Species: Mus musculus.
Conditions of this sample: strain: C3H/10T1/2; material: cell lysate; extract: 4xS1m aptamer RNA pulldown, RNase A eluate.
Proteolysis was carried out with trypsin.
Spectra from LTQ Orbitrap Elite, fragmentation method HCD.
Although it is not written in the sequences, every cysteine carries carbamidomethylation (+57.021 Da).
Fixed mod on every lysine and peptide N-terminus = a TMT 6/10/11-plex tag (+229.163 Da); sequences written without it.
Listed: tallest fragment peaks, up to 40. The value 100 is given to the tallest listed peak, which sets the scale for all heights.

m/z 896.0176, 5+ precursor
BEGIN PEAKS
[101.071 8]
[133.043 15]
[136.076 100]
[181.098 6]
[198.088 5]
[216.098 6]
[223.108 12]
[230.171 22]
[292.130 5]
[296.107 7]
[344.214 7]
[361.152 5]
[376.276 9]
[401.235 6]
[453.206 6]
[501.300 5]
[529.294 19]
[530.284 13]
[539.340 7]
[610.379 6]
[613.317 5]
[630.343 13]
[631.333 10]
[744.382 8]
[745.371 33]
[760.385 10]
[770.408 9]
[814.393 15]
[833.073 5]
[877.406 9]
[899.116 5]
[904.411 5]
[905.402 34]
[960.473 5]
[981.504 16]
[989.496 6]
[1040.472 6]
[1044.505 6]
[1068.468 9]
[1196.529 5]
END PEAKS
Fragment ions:
376.276  y1
539.340  y2
610.379  y3
770.408  y4
981.504  y6
760.385  y15+++
899.116  y19+++
344.214  b1
401.235  b2
529.294  b3
630.343  b4
745.371  b5
905.402  b6
1068.468  b7
1196.529  b8
613.317  b4-NH3
501.300  a3
877.406  a6
1040.472  a7
198.088  int. QS-H2O
216.098  int. QS
292.130  int. YQ
101.071  imm. Q
133.043  imm. C(cam)
136.076  imm. Y
230.171  intact tag
Best hit: NGQTN[+0.9840]CYQSYSTM[+15.9949]SITDCRETGSSKYPNCAYK
Chance of being right: 75%
Runners-up: NGQ[+0.9840]TNCYQSYSTM[+15.9949]SITDCRETGSSKYPNCAYK, probability 20%
From protein: Ribonuclease pancreatic (RNASE1, P61823)
Position in protein: 93-124
Organism: Bos taurus
Measured neutral mass: 4475.052 Da